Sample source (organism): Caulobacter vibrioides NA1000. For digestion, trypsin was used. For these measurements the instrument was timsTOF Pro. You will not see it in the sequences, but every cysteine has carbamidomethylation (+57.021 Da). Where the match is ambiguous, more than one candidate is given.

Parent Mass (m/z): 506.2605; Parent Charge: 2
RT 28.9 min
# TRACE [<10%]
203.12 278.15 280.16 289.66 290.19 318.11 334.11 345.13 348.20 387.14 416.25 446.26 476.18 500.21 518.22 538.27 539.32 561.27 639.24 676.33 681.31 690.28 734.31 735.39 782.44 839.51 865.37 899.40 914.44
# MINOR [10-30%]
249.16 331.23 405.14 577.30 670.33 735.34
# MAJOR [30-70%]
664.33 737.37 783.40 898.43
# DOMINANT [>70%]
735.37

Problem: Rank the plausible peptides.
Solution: LYASMDALK [confident]

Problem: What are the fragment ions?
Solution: 331.23 y3 | 446.26 y4 | 577.30 y5 | 664.33 y6 | 735.37 y7 | 898.43 y8 | 348.20 b3 | 734.31 b7-H2O | 249.16 a2 | 334.11 SMD internal

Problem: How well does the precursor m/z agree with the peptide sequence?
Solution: Theoretical m/z 506.2626; mass error -4.2 ppm.

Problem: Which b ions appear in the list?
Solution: b3.

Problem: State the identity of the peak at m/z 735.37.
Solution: m/z 735.37 represents y7, namely the last 7 residues (ASMDALK), charge 1+.